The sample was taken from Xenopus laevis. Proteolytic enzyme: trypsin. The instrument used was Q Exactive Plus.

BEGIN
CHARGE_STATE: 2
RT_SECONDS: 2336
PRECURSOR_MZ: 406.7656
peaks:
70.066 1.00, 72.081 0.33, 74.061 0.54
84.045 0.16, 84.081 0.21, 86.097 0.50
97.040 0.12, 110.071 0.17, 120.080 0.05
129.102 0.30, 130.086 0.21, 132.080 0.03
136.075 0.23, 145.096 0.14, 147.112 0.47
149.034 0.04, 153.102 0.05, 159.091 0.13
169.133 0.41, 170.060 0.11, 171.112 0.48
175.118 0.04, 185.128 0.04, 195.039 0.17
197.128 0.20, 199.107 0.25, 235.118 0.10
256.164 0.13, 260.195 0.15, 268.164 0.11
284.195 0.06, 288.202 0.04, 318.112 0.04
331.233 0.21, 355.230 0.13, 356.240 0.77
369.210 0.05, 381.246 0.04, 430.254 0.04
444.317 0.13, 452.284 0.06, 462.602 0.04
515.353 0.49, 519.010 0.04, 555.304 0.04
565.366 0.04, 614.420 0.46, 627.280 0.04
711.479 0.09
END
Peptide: TPVAIALK (almost certain, 99%)
Elemental formula: C38H69N9O10; Theoretical neutral mass: 811.5167 Da; Mass error: -0.1 ppm; Bond coverage: 7 of 7; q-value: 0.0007; From protein: Hypoxia up-regulated protein 1 (hyou1.L, A0A1L8FLI2); Location: 68-75; Taxon: Xenopus laevis
Peak identities: 70.066 = Imm-P | 356.240 = y(7)^2 | 74.061 = a(1) | 86.097 = Imm-L/I | 515.353 = y(5) | 171.112 = a(2) | 147.112 = y(1) | 614.420 = y(6) | 169.133 = internal PV-CO | 72.081 = Imm-V | 129.102 = y(1)-H2O | 199.107 = b(2) | 130.086 = y(1)-NH3 | 84.081 = Imm-K-NH3 | 331.233 = y(3) | 197.128 = internal PV | 260.195 = y(2) | 256.164 = internal AIA | 444.317 = y(4) | 355.230 = internal VAIA | 268.164 = internal PVA | 711.479 = y(7) | 452.284 = internal PVAIA | 284.195 = internal VAI | 369.210 = b(4) | 185.128 = internal AI | 381.246 = internal PVAI | 565.366 = internal PVAIAL